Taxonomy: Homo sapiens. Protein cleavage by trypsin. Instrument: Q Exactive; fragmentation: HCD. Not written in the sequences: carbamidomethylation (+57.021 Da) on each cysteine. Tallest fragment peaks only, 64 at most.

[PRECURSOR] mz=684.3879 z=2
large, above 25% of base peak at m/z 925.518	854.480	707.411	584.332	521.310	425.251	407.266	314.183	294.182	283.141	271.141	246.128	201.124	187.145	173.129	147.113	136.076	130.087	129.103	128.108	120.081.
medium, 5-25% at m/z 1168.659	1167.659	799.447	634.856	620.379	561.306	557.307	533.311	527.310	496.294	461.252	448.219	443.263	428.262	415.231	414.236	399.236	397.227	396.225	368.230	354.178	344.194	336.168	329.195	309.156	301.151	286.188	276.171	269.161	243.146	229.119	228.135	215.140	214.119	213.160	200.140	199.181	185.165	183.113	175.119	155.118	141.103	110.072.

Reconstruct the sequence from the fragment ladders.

A neutral mass of 1366.761 Da follows from the precursor at m/z 684.3879 with charge 2+.

y series | from C-terminus | start H2O + H+ (19.018):
y1 147.113: +128.095 = K
y2 294.182: +147.069 = F
y3 407.266: +113.084 = L/I
y4 521.310: +114.044 = N
y5 620.379: +99.069 = V
y6 707.411: +87.032 = S
y7 854.480: +147.069 = F
y8 925.518: +71.038 = A
y(n) 1167.659: +242.141 = a gap that may be E + L/I, or K + N (this step gives no order)
Last y ion to whole peptide (MH+): 200.11 = a gap that may be L/I + S, or T + V (this step gives no order)

The b series is read from the N-terminus and starts from a proton (1.007):
b2 201.124: +200.117 = a gap that may be L/I + S, or T + V (this step gives no order)
b(n) 443.263: +242.139 = a gap that may be E + L/I, or K + N (this step gives no order)

Reading, N- to C-terminus: [200.117][242.139]AFSVNLFK (unresolved stretches are given as masses). Mass does not tell L from I, so L stands for either.

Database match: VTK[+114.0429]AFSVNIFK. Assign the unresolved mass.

The gap of 200.117 is VT, calculated 200.116.
The gap of 242.139 is K[+114.0429], calculated 242.138.
The whole peptide comes to 1366.761 Da, against 1366.761 measured.

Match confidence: very strong
Labelled peaks: 120.08: Imm-F | 129.10: y1-H2O | 130.09: y1-NH3 | 147.11: y1 | 173.13: a2 | 183.11: b2-H2O | 200.14: int(NI-CO) | 201.12: b2 | 214.12: int(VN) | 228.14: int(NI) | 276.17: y2-H2O | 283.14: int(SVN-H2O) | 286.19: int(K[+114.0429]A-CO) | 294.18: y2 | 301.15: int(SVN) | 314.18: int(K[+114.0429]A) | 344.19: int(TK[+114.0429]) | 407.27: y3 | 414.24: int(SVNI) | 415.23: b7-H2O++ | 425.25: b3-H2O | 443.26: b3 | 448.22: int(FSVN) | 461.25: int(K[+114.0429]AF) | 496.29: b4-H2O | 521.31: y4 | 584.33: y9++ | 620.38: y5 | 634.86: y10++ | 707.41: y6 | 854.48: y7 | 925.52: y8 | 1167.66: y9 | 1168.66: y9 isotope